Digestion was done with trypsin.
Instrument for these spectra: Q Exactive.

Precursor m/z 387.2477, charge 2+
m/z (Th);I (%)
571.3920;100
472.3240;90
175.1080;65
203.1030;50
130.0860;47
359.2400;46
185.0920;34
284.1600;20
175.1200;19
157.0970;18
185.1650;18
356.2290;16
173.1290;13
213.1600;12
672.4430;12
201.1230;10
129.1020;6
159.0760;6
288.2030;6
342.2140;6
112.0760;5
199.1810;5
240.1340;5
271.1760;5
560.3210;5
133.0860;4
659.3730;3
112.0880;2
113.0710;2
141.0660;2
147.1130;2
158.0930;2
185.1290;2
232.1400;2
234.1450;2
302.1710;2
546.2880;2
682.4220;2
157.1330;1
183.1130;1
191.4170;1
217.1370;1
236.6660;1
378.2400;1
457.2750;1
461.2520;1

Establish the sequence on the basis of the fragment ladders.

Precursor at m/z 387.2477 and 2+, hence neutral mass 772.481 Da.

The y series is read from the C-terminus and starts from water plus a proton (19.018):
y1 175.1200: +156.1022 = R
y2 288.2030: +113.0830 = L/I
y3 359.2400: +71.0370 = A
y4 472.3240: +113.0840 = L/I
y5 571.3920: +99.0680 = V
y6 672.4430: +101.0510 = T
From the last y ion to the intact peptide (MH+): 101.05 = T

From the N-terminus, the b series, with one proton (1.007) as its origin:
b2 203.1030: +202.0957 = a gap consistent with A + M, or C + V, or T + T
b3 302.1710: +99.0680 = V

Peptide match TTVIALR; calc. mass 772.481 Da. Telling L from I takes more than these masses.

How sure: almost certain
Labelled peaks:
  112.0880 R-NH3 immonium
  157.1330 int(IA-CO)
  158.0930 y(1)-NH3
  173.1290 int(TV-CO)
  175.1080 a(2)
  175.1200 y(1)
  183.1130 int(TV-H2O)
  185.0920 b(2)-H2O
  185.1290 int(IA)
  185.1650 int(VI-CO)
  201.1230 int(TV)
  203.1030 b(2)
  213.1600 int(VI)
  236.6660 y(4)^2
  271.1760 y(2)-NH3
  284.1600 b(3)-H2O
  288.2030 y(2)
  302.1710 b(3)
  342.2140 y(3)-NH3
  359.2400 y(3)
  378.2400 parent-H2O^2
  472.3240 y(4)
  571.3920 y(5)
  672.4430 y(6)